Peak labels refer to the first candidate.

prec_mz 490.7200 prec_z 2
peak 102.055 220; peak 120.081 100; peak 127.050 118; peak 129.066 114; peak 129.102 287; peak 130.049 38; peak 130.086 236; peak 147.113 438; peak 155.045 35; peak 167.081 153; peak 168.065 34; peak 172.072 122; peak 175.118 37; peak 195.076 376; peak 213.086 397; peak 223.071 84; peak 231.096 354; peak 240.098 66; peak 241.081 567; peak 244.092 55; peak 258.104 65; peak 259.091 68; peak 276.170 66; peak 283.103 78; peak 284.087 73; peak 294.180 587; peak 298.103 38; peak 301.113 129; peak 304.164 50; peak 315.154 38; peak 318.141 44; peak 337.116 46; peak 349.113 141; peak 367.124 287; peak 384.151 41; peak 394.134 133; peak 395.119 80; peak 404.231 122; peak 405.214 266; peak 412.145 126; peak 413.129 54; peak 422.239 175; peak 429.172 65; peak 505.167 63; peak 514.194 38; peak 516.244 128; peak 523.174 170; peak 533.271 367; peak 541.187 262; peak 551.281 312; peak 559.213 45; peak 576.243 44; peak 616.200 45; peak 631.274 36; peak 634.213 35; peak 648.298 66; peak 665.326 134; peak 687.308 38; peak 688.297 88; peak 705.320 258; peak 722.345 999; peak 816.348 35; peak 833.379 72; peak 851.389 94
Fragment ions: 722.345: y6; 294.180: y2; 241.081: b2-H2O; 147.113: y1; 533.271: y4-H2O; 231.096: a2; 551.281: y4; 129.102: y1-H2O; 405.214: y3-NH3; 541.187: b5-H2O; 705.320: y6-NH3; 130.086: y1-NH3; 102.055: a1; 422.239: y3; 665.326: y5; 301.113: int. EGN; 412.145: b4-H2O; 172.072: int. GN; 404.231: y3-H2O; 120.081: imm. F; 851.389: y7; 283.103: int. EGN-H2O; 833.379: y7-H2O; 259.091: b2; 276.170: y2-H2O; 648.298: y5-NH3; 429.172: int. GNEQ; 244.092: int. NE; 413.129: b4-NH3; 298.103: b3-H2O
Peptide: EEGNEQFK
Conf.: 99%
PTMs: none | Calculated monoisotopic mass: 979.4247 Da | Bond coverage: 7 of 7 | Measured neutral mass: 979.425 Da | Residues the ladder does not order: none

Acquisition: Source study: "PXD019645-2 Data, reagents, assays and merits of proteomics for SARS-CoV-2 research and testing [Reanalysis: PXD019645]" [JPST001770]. Digestion: trypsin. Run on Orbitrap Fusion Lumos.